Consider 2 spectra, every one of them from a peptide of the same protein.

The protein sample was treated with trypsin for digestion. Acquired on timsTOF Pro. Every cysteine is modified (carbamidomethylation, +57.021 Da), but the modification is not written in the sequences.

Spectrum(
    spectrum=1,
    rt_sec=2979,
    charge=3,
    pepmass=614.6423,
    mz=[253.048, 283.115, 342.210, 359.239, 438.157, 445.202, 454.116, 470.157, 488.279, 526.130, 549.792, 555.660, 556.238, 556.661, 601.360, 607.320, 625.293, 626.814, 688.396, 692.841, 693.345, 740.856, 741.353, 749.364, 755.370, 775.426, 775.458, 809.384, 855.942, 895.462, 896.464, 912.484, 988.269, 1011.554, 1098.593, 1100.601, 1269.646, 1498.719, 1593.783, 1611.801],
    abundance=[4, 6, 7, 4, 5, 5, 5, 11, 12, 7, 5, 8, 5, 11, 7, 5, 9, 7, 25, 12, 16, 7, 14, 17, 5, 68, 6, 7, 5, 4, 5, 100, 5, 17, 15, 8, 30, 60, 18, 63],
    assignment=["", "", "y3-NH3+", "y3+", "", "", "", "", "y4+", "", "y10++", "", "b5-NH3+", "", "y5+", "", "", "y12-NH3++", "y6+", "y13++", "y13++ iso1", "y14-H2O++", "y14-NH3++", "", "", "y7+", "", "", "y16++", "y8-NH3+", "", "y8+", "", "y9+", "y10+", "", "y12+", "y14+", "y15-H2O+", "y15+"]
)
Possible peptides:
  MVLNDGNSVHSSIEALR (high)

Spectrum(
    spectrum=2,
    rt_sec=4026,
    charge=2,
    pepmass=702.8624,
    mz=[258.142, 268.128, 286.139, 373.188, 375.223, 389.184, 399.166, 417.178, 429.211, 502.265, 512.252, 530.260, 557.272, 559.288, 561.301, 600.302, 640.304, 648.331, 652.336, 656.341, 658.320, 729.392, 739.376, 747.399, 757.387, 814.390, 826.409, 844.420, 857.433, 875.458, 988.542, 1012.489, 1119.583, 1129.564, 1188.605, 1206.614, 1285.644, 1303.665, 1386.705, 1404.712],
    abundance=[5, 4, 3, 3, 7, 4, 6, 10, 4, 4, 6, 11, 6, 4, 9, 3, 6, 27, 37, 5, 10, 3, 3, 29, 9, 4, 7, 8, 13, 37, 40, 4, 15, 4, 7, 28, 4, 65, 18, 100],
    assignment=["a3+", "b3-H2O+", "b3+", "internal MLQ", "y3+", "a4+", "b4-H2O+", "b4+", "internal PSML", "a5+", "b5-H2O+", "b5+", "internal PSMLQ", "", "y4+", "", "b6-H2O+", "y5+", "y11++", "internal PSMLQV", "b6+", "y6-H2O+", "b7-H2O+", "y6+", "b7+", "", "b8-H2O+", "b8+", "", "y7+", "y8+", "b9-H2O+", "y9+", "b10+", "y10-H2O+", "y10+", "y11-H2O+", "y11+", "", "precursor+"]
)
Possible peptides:
  TPSMLQVSWVEK (high)

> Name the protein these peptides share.
Uncharacterized LOC116054692 (LOC116054692, A0A8C9Y2M6, Sander lucioperca).

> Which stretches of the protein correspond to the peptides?
TPSMLQVSWVEK (168-179), MVLNDGNSVHSSIEALR (333-349).

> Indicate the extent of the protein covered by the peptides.
Coverage = 29/1031 residues = 3%.